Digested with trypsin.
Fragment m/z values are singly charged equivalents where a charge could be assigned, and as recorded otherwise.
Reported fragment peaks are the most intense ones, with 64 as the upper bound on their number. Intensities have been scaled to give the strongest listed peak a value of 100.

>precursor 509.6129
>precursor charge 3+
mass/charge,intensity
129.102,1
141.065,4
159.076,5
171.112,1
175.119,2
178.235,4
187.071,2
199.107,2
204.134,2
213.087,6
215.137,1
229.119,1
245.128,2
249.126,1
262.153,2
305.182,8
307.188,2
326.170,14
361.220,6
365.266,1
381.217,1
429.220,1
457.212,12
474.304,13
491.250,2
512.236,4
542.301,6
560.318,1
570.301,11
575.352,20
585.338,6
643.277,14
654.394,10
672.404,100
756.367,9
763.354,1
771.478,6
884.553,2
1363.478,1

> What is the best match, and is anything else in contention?
1) ADPDLMLVPTLVSR [99%]

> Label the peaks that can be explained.
159.076 a2
171.112 internal PT-28
175.119 y1
187.071 b2
199.107 internal PT
213.087 internal DP
215.137 internal TL
229.119 internal DL
245.128 y2-17
262.153 y2
326.170 internal PDL
361.220 y3
457.212 internal PDLM
474.304 y4
512.236 b5
575.352 y5
643.277 b6
654.394 y6-18
672.404 y6
756.367 b7
771.478 y7
884.553 y8

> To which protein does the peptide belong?
PAX3- and PAX7-binding protein 1-like (LOC113493051, A0A7E5VEA5, Trichoplusia ni), residues 302 to 315.